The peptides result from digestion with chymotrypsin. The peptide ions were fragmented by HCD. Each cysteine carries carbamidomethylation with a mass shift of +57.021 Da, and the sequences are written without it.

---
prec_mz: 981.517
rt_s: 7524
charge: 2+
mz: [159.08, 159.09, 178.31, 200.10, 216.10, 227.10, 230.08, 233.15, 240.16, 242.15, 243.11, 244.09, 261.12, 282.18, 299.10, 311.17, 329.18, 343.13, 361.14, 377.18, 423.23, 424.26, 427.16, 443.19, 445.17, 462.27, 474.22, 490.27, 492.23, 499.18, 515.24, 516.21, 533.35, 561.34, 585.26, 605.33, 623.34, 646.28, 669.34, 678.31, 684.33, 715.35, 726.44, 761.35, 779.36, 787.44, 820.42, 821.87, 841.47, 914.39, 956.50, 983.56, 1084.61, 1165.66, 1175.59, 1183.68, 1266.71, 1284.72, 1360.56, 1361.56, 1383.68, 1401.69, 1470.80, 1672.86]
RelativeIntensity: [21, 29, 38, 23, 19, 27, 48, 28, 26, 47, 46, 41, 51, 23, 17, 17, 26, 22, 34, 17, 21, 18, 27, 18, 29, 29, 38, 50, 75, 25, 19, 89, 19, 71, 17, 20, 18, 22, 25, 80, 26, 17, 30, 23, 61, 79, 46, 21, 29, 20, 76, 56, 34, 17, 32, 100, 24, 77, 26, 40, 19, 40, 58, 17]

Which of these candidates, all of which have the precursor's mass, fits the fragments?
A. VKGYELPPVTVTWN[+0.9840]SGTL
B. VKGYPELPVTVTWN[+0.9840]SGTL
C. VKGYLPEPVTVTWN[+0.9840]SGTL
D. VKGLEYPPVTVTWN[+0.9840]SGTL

The answer is C. How many b and y ions match? 12 for A, 12 for B, 14 for C and 12 for D.

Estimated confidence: high, 95%
What each peak is: 159.08 [internal GT] | 159.09 [imm. W] | 227.10 [internal PE] | 233.15 [y2] | 361.14 [internal N[+0.9840]SGT] | 423.23 [internal PEPV] | 462.27 [internal KGYL] | 474.22 [y5-18] | 492.23 [y5] | 533.35 [a5] | 561.34 [b5] | 623.34 [internal PEPVTV] | 678.31 [y6] | 761.35 [y7-18] | 779.36 [y7] | 787.44 [b7] | 983.56 [b9] | 1084.61 [b10] | 1165.66 [b11-18] | 1175.59 [y11] | 1183.68 [b11] | 1266.71 [b12-18] | 1284.72 [b12] | 1383.68 [y13-18] | 1401.69 [y13] | 1470.80 [b13] | 1672.86 [b15]